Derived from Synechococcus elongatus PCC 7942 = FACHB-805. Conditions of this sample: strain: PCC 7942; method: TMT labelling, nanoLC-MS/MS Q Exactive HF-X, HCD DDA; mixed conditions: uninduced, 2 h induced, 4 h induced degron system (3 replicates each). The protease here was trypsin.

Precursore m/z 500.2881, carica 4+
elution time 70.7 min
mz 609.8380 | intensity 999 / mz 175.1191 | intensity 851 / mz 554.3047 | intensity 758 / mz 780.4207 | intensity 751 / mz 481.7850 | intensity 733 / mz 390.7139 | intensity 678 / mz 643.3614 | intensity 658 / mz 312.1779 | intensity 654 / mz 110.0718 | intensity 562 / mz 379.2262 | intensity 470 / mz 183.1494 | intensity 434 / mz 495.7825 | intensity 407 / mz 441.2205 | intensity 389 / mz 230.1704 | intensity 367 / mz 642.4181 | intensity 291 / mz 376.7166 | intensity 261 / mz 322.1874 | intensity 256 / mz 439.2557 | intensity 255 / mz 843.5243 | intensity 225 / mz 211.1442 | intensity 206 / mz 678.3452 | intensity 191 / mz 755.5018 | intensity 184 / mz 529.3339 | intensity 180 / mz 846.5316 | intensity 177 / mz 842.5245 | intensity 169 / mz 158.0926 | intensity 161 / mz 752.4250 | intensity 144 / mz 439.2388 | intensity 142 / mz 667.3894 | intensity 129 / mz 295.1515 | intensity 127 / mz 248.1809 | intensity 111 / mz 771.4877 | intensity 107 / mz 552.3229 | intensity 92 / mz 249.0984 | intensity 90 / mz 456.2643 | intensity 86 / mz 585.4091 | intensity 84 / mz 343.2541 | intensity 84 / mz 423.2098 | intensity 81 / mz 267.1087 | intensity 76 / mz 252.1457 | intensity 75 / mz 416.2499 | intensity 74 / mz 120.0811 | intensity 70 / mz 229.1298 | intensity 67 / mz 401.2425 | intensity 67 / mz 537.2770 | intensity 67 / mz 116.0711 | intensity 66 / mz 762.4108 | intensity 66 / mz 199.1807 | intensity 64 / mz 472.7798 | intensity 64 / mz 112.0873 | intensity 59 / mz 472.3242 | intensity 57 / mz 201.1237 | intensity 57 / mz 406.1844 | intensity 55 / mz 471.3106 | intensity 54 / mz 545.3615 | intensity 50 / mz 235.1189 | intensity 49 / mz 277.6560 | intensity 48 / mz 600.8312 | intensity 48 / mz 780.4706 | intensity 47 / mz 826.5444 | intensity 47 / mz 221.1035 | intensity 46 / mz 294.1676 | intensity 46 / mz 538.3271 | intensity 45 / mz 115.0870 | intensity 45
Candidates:
- (tmt)-LQGDHPIIDLILEHR | 99%
Modified residues: a TMT 6/10/11-plex tag on the N-terminus
Molecular formula: C87[13C]4H149N24[15N]O25
Matched intensity: 68%
Species: Synechococcus elongatus
Observed mass: 1997.123 Da
Residues whose order the peaks leave open: G3-D4
Peak labels: 110.07 imm. H, 112.09 imm. R-NH3, 158.09 y1-NH3, 175.12 y1, 183.15 int. PI-CO, 211.14 int. PI, 230.17 cleaved tag, 235.12 int. HP, 249.10 int. EH-H2O, 267.11 int. EH, 277.66 y4^2+, 294.17 y2-H2O, 295.15 y2-NH3, 312.18 y2, 343.25 b1, 390.71 b5^2+, 423.21 y3-H2O, 439.24 b6^2+, 439.26 int. PIID, 441.22 y3, 471.31 b2, 495.78 b7^2+, 537.28 y4-NH3, 552.32 b8^2+, 554.30 y4, 600.83 b9-H2O^2+, 609.84 b9^2+, 643.36 b4, 667.39 y5, 752.43 a5, 762.41 b5-H2O, 780.42 b5, 780.47 y6